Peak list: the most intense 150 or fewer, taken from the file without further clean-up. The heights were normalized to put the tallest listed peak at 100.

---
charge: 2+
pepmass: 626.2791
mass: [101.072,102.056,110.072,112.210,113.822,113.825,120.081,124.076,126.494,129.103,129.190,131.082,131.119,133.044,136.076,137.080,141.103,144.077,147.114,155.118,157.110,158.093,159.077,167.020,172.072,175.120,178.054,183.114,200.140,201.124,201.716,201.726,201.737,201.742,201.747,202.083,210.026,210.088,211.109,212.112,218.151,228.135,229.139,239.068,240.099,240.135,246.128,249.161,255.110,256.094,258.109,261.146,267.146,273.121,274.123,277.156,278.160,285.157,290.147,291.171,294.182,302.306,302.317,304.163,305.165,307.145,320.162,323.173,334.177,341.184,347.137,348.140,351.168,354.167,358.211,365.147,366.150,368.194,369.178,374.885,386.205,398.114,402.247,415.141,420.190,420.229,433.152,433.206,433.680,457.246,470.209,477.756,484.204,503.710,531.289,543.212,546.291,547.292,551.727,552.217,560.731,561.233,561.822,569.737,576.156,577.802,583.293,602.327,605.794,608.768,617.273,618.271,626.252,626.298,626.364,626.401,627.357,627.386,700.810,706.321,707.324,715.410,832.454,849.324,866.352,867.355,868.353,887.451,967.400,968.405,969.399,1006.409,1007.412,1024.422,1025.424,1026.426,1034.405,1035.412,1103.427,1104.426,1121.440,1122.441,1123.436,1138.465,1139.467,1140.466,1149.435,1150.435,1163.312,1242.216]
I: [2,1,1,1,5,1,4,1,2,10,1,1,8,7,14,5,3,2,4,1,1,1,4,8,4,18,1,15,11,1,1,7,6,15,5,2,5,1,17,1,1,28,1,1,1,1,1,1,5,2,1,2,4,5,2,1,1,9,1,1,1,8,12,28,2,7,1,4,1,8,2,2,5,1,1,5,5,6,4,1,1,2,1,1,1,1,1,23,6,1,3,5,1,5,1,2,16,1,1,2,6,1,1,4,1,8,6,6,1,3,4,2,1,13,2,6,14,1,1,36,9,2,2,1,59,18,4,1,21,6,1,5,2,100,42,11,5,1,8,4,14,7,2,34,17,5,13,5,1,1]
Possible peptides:
1. INGTC[+57.0215]C[+57.0215]LEER (near certain)
PTMs: carbamidomethylation on C5 and carbamidomethylation on C6
Elemental formula: C48H82N16O19S2
Calculated mass: 1250.5384 Da
Error: +4.2 ppm
Bonds covered: 9 of 9
From protein: Protein-arginine deiminase (PADI6, A0AAA9TGP5)
Stretches of unproven order: none
Assignments: 1024.422: y8; 866.352: y6; 1025.424: y8 iso1; 706.321: y5; 1138.465: y9; 304.163: y2; 228.135: b2; 433.206: y3; 967.400: y7; 175.120: y1; 867.355: y6 iso1; 1139.467: y9 iso1; 211.109: b2-NH3; 546.291: y4; 1121.440: y9-NH3; 200.140: a2; 1026.426: y8 iso2; 707.324: y5 iso1; 285.157: b3; 1122.441: y9-NH3 iso1; 133.044: imm. C(cam); 968.405: y7 iso1; 433.680: y6^2+; 560.731: y9-H2O^2+; 368.194: b4-H2O; 255.110: int. NGT-H2O; 1006.409: y8-H2O; 273.121: int. NGT; 1140.466: y9 iso2; 503.710: y8-H2O^2+; 569.737: y9^2+; 172.072: int. NG; 868.353: y6 iso2; 369.178: b4-NH3; 267.146: b3-H2O; 617.273: prec-H2O^2+; 159.077: int. GT; 144.077: int. NG-CO; 1123.436: y9-NH3 iso2; 305.165: y2 iso1; 1007.412: y8-H2O iso1; 274.123: int. C[+57.0215]L; 158.093: y1-NH3; 386.205: b4; 131.082: int. GT-CO; 561.233: y9-H2O^2+ iso1; 102.056: imm. E; 246.128: int. C[+57.0215]L-CO; 547.292: y4 iso1; 433.152: int. NGTC[+57.0215]; 484.204: y7^2+; 849.324: y6-NH3; 358.211: a4; 212.112: b2-NH3 iso1; 229.139: b2 iso1; 157.110: y1-H2O

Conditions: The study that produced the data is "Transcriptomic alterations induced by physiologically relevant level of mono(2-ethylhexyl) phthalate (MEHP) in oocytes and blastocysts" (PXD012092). Species sampled: Bos taurus. Sample details: material: in vitro matured oocytes (pool of 200). Cleaved with trypsin. Instrument of acquisition: Q Exactive.